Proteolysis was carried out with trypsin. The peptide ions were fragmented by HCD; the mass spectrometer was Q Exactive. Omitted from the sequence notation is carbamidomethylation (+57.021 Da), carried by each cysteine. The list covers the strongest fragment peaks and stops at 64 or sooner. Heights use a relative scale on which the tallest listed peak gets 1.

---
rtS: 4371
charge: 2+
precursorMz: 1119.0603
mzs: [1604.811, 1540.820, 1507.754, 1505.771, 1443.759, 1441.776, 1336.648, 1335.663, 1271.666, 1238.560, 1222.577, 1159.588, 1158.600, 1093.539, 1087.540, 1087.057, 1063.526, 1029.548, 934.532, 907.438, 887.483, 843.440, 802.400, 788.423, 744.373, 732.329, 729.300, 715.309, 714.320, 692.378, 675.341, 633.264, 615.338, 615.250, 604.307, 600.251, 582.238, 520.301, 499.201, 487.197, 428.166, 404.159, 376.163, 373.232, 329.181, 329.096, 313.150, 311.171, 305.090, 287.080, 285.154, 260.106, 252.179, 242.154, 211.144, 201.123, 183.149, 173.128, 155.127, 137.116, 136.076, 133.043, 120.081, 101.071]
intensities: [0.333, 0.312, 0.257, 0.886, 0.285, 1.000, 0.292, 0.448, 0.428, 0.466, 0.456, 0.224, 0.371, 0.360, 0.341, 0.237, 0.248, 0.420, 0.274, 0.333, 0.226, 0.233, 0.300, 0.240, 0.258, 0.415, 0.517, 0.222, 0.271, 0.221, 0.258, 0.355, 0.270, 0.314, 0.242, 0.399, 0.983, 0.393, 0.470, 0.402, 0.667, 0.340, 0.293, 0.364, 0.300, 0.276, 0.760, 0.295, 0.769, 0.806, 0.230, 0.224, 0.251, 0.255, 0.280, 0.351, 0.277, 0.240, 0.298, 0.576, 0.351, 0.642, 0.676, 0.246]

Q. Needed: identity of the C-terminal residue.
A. Lysine [K].

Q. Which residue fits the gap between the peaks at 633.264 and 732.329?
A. Gap: 99.065 | Match: valine (V) | Residue mass: 99.068

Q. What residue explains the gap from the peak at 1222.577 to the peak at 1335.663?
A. A residue mass of 113.084, that of leucine or isoleucine (L/I), matches the observed gap of 113.086.

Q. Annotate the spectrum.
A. {"155.127": "y1", "615.338": "y4", "744.373": "y5", "907.438": "y6", "1093.539": "y8", "1222.577": "y9", "1335.663": "y10", "1505.771": "y12", "1604.811": "y13", "305.090": "b3", "404.159": "b4", "633.264": "b6", "732.329": "b7", "137.116": "y1-H2O", "843.440": "y6-CH4SO", "1029.548": "y8-CH4SO", "1271.666": "y10-CH4SO", "1441.776": "y12-CH4SO", "287.080": "b3-H2O", "487.197": "b5-H2O", "615.250": "b6-H2O", "714.320": "b7-H2O", "715.309": "b7-NH3", "376.163": "a4", "1087.057": "precursor-CH4SO++", "285.154": "internal-QVG", "311.171": "internal-VTQ-H2O", "329.181": "internal-VTQ", "101.071": "imm Q", "120.081": "imm F", "133.043": "imm C(cam)", "136.076": "imm Y"}

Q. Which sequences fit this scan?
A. GSCVTQVGLLESVYEM(+15.99)FR(+10.01)K(+8.01)
Confidence: very high, 99%

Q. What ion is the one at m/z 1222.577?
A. It is y9 at m/z 1222.577: the last 9 residues (ESVYEMFRK), charge 1+.